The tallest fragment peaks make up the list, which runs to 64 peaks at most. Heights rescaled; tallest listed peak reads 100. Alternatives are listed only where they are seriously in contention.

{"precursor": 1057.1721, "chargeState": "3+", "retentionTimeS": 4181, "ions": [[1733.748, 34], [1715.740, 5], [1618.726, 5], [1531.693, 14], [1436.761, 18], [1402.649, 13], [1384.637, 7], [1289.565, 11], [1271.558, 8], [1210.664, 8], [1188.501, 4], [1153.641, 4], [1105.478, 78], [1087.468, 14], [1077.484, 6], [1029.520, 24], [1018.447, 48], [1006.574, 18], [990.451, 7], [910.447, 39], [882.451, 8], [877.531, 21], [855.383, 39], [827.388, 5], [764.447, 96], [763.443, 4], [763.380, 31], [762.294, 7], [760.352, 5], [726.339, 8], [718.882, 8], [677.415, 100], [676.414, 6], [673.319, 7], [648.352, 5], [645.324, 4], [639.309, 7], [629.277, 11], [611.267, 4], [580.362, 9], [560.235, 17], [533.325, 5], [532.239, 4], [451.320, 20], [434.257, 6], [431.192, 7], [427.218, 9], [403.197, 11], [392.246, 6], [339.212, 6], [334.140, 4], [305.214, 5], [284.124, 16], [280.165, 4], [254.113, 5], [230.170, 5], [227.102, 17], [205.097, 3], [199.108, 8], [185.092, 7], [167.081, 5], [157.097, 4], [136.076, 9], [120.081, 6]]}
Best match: (tmtpro)-SSC(cam)SEYSPSIESDPEGFEISPEK(tmtpro) (99%)
Modified residues: a TMTpro tag on the N-terminus, carbamidomethylation on C3 and a TMTpro tag on K23; Chemical formula: C124[13C]14H211N27[15N]4O51S; Monoisotopic mass: 3168.4942 Da; Error: +0.1 ppm; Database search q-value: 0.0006; Species: Mus musculus; Observed mass: 3168.494 Da; Order not shown by the fragments: S2-C3, P8-S9, P14-E15
Ions assigned: 451.320 y1; 580.362 y2; 677.415 y3; 339.212 y3 2+; 764.447 y4; 877.531 y5; 1006.574 y6; 1153.641 y7; 1210.664 y8; 1436.761 y10; 718.882 y10 2+; 392.246 b1; 639.309 b3; 726.339 b4; 855.383 b5; 1018.447 b6; 1105.478 b7; 1289.565 b9; 1402.649 b10; 1531.693 b11; 1618.726 b12; 1733.748 b13; 1087.468 b7-H2O; 1271.558 b9-H2O; 1384.637 b10-H2O; 1715.740 b13-H2O; 827.388 a5; 990.451 a6; 1077.484 a7; 157.097 int(SP-CO); 167.081 int(SP-H2O); 185.092 int(SP); 199.108 int(PE-CO); 205.097 int(GF); 227.102 int(PE); 284.124 int(PEG); 334.140 int(EGF); 427.218 int(PSIE); 431.192 int(PEGF); 560.235 int(PEGFE); 629.277 int(PSIESD); 673.319 int(PEGFEI); 120.081 imm(F); 136.076 imm(Y); 305.214 tag ion

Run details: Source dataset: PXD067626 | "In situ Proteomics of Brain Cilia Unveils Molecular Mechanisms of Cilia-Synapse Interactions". This one is from Mus musculus. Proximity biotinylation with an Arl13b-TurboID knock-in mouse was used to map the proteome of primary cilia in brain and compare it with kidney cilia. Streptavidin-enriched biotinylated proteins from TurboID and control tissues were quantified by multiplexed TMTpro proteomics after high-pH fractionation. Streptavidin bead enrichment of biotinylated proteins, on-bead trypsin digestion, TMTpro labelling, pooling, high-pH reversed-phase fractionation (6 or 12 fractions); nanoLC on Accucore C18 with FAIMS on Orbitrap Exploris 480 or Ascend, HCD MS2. Experimental condition: extract: streptavidin-enriched biotinylated proteins; fraction: fraction 3. The digest was prepared with trypsin. Precursor fragmentation: HCD.